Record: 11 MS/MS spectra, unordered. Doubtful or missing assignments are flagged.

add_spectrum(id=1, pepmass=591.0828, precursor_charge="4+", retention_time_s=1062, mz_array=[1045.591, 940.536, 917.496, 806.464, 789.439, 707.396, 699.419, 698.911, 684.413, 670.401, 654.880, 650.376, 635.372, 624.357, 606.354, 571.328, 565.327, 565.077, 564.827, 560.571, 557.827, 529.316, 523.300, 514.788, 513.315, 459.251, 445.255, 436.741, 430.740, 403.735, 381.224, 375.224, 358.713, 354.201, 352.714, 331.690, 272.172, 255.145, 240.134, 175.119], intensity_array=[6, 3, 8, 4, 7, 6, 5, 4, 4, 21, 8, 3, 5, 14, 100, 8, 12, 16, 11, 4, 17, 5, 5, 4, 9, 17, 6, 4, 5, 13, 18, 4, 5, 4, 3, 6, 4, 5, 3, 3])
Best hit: not identified

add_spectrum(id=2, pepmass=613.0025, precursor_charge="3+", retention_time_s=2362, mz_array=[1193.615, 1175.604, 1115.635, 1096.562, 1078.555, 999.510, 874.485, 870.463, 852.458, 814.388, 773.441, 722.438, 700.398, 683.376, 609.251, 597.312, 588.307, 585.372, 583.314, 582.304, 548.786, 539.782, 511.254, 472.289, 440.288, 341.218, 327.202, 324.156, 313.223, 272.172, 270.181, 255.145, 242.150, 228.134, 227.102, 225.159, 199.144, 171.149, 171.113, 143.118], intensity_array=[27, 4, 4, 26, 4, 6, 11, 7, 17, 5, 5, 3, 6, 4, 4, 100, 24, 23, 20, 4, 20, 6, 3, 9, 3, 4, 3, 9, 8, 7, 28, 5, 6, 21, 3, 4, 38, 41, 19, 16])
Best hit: VVAVGLPPESM(+57.02)DLSIPR
Confidence in the match: 0.20
Runners-up: VVAVGLPPE(+57.02)SMDLSIPR, 0.05; something unlisted, 0.75
Same sequence; the site is what is uncertain.
Explained peaks (best match): {"272.172": "y(2)", "472.289": "y(4)", "585.372": "y(5)", "700.398": "y(6)", "199.144": "b(2)", "270.181": "b(3)", "255.145": "y(2)-NH3", "228.134": "y(4)-NH3++", "683.376": "y(6)-NH3", "171.149": "a(2)", "324.156": "int. PPE", "327.202": "int. VAVG", "341.218": "int. AVGL"}

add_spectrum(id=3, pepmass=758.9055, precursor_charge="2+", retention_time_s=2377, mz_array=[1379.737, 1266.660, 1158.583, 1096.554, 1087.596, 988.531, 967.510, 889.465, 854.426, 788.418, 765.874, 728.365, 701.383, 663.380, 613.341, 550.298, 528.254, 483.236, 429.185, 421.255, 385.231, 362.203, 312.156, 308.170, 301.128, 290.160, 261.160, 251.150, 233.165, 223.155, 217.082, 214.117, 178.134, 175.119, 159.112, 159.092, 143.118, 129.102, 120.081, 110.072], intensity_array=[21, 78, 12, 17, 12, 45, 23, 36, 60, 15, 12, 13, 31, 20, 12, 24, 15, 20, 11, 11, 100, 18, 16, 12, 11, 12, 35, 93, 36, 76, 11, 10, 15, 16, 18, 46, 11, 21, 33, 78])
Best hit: AGWNVVTSPLEGSAK at M+1
Confidence in the match: 0.90
Runners-up: none in contention
Modifications: none
Formula: C67H106N18O22
Explained intensity: 23%
Bond coverage: 6 of 14
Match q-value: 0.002
Explained peaks: {"362.203": "y(4)", "701.383": "y(7)", "788.418": "y(8)", "889.465": "y(9)", "988.531": "y(10)", "1087.596": "y(11)", "429.185": "b(4)", "528.254": "b(5)", "728.365": "b(7)", "129.102": "y(1)-H2O", "159.092": "immonium W"}

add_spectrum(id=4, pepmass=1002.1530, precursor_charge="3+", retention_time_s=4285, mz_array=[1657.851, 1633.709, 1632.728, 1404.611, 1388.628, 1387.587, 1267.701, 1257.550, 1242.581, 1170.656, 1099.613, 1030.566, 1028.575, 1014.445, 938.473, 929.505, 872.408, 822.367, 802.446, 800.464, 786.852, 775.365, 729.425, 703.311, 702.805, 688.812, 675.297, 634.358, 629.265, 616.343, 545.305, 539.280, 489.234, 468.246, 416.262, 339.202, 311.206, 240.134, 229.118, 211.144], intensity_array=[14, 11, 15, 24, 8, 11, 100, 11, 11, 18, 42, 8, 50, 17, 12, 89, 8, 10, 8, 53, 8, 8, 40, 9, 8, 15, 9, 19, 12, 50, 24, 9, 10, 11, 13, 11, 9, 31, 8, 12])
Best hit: DIPLYDADVQ(+0.98)QEEGFPASVEAIAEQIR
Confidence in the match: 0.50
Runners-up: DIPLYDADVQQ(+0.98)EEGFPASVEAIAEQIR, 0.40; something unlisted, 0.10
Explained peaks (best match): {"416.262": "y(3)", "545.305": "y(4)", "616.343": "y(5)", "729.425": "y(6)", "800.464": "y(7)", "929.505": "y(8)", "1028.575": "y(9)", "229.118": "b(2)", "1388.628": "b(12)", "211.144": "int. IP", "489.234": "int. PLYD", "675.297": "int. PLYDAD"}

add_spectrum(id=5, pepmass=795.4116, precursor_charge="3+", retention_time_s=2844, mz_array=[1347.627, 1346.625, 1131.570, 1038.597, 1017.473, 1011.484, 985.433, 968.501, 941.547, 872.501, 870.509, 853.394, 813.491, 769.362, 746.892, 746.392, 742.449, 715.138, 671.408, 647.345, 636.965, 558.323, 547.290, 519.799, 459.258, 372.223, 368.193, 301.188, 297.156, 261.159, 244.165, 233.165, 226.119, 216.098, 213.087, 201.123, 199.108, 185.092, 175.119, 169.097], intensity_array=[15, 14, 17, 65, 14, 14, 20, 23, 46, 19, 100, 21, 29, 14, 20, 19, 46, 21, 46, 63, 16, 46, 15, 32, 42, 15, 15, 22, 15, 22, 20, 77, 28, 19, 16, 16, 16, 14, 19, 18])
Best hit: no reliable match

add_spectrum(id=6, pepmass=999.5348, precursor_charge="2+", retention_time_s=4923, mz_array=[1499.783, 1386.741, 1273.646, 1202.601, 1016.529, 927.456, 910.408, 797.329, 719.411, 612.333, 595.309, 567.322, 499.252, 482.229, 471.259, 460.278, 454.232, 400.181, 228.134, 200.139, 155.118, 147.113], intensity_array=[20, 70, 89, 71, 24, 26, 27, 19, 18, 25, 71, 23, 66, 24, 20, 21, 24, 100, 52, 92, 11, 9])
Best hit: (+57.02)-GIGDVLIAWENEALLAEK
Confidence in the match: 0.45
Runners-up: GIGD(+57.02)VLIAWENEALLAEK, 0.15; something unlisted, 0.40
Same sequence; the site is what is uncertain.
Explained peaks (best match): {"147.113": "y(1)", "460.278": "y(4)", "1016.529": "y(9)", "1202.601": "y(10)", "1273.646": "y(11)", "1386.741": "y(12)", "1499.783": "y(13)", "228.134": "b(2)", "400.181": "b(4)", "499.252": "b(5)", "612.333": "b(6)", "200.139": "a(2)", "471.259": "a(5)"}

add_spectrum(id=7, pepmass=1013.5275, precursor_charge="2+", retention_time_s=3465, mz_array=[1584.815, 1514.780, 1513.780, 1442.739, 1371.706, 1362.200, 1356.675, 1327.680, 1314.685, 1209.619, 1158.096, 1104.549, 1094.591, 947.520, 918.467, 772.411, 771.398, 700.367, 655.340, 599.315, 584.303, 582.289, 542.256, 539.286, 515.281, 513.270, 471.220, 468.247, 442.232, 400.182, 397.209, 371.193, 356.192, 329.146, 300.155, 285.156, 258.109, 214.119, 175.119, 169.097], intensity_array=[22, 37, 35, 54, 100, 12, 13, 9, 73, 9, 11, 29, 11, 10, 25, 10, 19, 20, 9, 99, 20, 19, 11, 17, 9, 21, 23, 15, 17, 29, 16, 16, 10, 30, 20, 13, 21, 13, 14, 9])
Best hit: ALDAAAAAGPIWFATPPSE(+14.02)R
Confidence in the match: 0.85
Runners-up: something unlisted, 0.15
Modifications: methylation on E19
Formula: C93H140N24O27
Explained intensity: 76%
Bond coverage: 13 of 19
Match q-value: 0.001
Explained peaks: {"175.119": "y(1)", "599.315": "y(5)", "700.367": "y(6)", "771.398": "y(7)", "918.467": "y(8)", "1104.549": "y(9)", "1314.685": "y(11)", "1371.706": "y(12)", "1442.739": "y(13)", "1513.780": "y(14)", "1584.815": "y(15)", "300.155": "b(3)", "371.193": "b(4)", "442.232": "b(5)", "513.270": "b(6)", "584.303": "b(7)", "655.340": "b(8)", "582.289": "y(5)-NH3", "214.119": "int. AAA", "258.109": "int. DAA", "285.156": "int. AAAA", "329.146": "int. DAAA", "1514.780": "y(14) 13C"}

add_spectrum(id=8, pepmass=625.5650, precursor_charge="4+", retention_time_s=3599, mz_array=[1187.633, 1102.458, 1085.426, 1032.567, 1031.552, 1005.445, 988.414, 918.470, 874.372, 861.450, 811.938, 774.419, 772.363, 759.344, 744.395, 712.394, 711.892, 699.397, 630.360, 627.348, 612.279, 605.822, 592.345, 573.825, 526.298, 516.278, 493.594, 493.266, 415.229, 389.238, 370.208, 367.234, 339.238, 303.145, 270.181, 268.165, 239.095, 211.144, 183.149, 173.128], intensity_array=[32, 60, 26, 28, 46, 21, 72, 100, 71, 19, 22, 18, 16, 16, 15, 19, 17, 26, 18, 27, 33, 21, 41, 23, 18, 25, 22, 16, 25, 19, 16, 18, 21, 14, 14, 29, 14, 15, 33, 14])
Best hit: YRYEFDNNPLGVIGSFTHVE(+14.02)K
Confidence in the match: 0.80
Runners-up: YRYEFDNNPLGVIGSFTHVEK(+14.02), 0.05
Same sequence; the site is what is uncertain.
Explained peaks (best match): {"389.238": "y(3)", "526.298": "y(4)", "627.348": "y(5)", "774.419": "y(6)", "861.450": "y(7)", "918.470": "y(8)", "1031.552": "y(9)", "516.278": "y(9)++", "1187.633": "y(11)", "699.397": "y(13)++", "612.279": "b(4)", "759.344": "b(5)", "874.372": "b(6)", "988.414": "b(7)", "1102.458": "b(8)", "303.145": "b(2)-NH3", "1085.426": "b(8)-NH3", "183.149": "int. PL-CO", "211.144": "int. PL", "268.165": "int. PLG", "270.181": "int. LGV", "367.234": "int. PLGV"}

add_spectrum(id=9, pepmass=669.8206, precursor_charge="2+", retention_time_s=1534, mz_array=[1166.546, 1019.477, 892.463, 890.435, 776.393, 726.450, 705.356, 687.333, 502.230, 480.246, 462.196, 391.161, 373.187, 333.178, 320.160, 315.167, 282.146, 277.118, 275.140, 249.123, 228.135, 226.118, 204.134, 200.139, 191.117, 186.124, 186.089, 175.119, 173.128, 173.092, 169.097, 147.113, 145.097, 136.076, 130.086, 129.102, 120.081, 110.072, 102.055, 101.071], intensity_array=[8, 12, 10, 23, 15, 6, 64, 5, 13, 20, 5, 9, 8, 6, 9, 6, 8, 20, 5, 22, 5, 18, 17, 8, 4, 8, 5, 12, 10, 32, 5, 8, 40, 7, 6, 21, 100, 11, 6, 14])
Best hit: no confident match

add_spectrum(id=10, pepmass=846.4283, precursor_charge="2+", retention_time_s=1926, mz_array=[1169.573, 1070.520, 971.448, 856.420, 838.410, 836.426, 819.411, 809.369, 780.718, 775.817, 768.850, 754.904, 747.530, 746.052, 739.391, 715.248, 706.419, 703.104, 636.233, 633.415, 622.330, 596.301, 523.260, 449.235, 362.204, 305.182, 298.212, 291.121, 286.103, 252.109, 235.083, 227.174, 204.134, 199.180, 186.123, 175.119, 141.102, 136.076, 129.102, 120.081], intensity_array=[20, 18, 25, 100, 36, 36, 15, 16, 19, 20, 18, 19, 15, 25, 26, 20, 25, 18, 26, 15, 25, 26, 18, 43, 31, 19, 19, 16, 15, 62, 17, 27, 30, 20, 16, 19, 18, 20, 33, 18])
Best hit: none found

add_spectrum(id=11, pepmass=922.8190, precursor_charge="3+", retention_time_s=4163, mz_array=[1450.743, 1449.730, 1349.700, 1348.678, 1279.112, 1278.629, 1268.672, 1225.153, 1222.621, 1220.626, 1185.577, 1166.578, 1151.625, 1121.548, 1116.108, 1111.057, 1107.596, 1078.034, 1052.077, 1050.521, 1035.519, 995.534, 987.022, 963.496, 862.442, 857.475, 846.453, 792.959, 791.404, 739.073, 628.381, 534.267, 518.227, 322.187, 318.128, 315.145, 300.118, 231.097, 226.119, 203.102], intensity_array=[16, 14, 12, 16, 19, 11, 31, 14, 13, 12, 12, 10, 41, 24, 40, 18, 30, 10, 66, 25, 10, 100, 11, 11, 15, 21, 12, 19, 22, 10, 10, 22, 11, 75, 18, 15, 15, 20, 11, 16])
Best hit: TESFAQLFEES(+27.99)LKTIETRPGSIVR
Confidence in the match: 0.15
Runners-up: TESFAQLFEESLK(+27.99)TIETRPGSIVR, 0.10; TESFAQLFEESLKT(+27.99)IETRPGSIVR, 0.05; TESFAQLFEESLKTIET(+27.99)RPGSIVR, 0.05; something unlisted, 0.65
Same sequence; the site is what is uncertain.
Explained peaks (best match): {"628.381": "y(6)", "792.959": "y(14)++", "857.475": "y(15)++", "995.534": "y(17)++", "1052.077": "y(18)++", "1116.108": "y(19)++", "1151.625": "y(20)++", "1225.153": "y(21)++", "1268.672": "y(22)++", "231.097": "b(2)", "318.128": "b(3)", "987.022": "y(17)-NH3++", "1107.596": "y(19)-NH3++", "300.118": "b(3)-H2O", "518.227": "b(5)-H2O", "203.102": "a(2)"}

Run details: Digested with trypsin. Spectra from Q Exactive HF, fragmentation method HCD.